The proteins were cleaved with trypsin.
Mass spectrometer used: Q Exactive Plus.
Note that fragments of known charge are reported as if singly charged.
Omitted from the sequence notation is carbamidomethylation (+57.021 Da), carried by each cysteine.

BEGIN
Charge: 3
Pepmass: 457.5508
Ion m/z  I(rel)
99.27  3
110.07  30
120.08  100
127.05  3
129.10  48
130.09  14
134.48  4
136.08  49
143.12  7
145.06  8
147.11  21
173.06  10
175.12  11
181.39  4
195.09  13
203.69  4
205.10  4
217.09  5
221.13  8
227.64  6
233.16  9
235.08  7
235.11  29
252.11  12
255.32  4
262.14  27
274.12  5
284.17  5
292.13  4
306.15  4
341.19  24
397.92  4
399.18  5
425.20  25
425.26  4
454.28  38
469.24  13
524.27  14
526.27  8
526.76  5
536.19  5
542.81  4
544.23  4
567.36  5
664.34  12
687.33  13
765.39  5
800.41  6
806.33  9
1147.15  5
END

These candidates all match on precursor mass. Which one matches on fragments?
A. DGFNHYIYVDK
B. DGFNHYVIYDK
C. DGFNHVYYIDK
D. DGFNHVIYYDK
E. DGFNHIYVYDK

E.

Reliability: confident
Explained peaks: 110.07 = imm. H | 120.08 = imm. F | 129.10 = y1-H2O+ | 130.09 = y1-NH3+ | 136.08 = imm. Y | 145.06 = a2+ | 147.11 = y1+ | 173.06 = b2+ | 205.10 = internal GF | 252.11 = internal NH | 262.14 = y2+ | 292.13 = a3+ | 399.18 = internal FNH | 425.20 = y3+ | 469.24 = y7++ | 524.27 = y4+ | 526.27 = y8++ | 687.33 = y5+ | 800.41 = y6+